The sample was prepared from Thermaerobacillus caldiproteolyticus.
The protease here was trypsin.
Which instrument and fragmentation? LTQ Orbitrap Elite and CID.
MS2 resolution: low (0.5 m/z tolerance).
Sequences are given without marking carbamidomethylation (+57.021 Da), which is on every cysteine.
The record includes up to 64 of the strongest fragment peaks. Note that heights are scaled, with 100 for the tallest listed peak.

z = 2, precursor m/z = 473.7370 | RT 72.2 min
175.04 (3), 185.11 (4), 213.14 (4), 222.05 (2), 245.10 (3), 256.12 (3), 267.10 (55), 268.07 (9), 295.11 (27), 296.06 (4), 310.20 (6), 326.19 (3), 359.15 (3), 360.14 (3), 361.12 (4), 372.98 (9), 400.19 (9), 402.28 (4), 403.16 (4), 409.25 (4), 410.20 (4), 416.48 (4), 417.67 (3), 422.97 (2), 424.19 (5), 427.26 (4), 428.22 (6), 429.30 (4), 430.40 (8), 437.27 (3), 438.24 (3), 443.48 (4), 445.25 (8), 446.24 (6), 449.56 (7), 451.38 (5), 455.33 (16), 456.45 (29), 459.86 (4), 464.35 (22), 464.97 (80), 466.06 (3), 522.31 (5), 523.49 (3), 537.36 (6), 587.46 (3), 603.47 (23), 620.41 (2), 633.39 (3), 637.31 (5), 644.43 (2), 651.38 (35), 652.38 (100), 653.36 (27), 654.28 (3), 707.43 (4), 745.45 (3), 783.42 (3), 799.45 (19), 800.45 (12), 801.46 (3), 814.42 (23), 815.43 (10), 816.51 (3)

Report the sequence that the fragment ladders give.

For precursor m/z 473.7370 and charge 2+: neutral mass 945.459 Da.

Beginning at water plus a proton (19.018), read the y ions from the C-terminus:
y2 310.20: +291.18 = a gap consistent with C(+57.02) + M, or K/Q + Y
y4 537.36: +227.16 = a gap consistent with A + R, or K/Q + V, or L/I + N
y5 652.38: +115.02 = D
y6 799.45: +147.07 = F
Gap from the last y ion to MH+: 147.02 = F

Starting from a proton (1.007), the b series reads from the N-terminus:
b2 295.11: +294.10 = a gap consistent with F + F, or F + M(+15.99), or M + Y, or M(+15.99) + M(+15.99)
b3 410.20: +115.09 = D
b5 637.31: +227.11 = a gap consistent with A + R, or K/Q + V, or L/I + N
b6 800.45: +163.14 = Y
The gap from the last b ion to the whole peptide (MH+, less water) is 128.01, which corresponds to K/Q

The steps fix FFD[gap 227.11]Y(K/Q), where a mass stands for residues that they leave open.

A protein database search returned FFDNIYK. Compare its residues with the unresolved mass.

227.11 Da is NI, whose residues add up to 227.127.
Whole peptide: calculated 945.460 Da, measured 945.459.

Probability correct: 99%
Peak labels: 310.20 -> y2, 537.36 -> y4, 652.38 -> y5, 799.45 -> y6, 400.19 -> y6++, 295.11 -> b2, 410.20 -> b3, 637.31 -> b5, 800.45 -> b6, 620.41 -> b5-NH3, 783.42 -> b6-NH3, 267.10 -> a2, 464.97 -> p-H2O++, 653.36 -> y5 13C, 801.46 -> b6 13C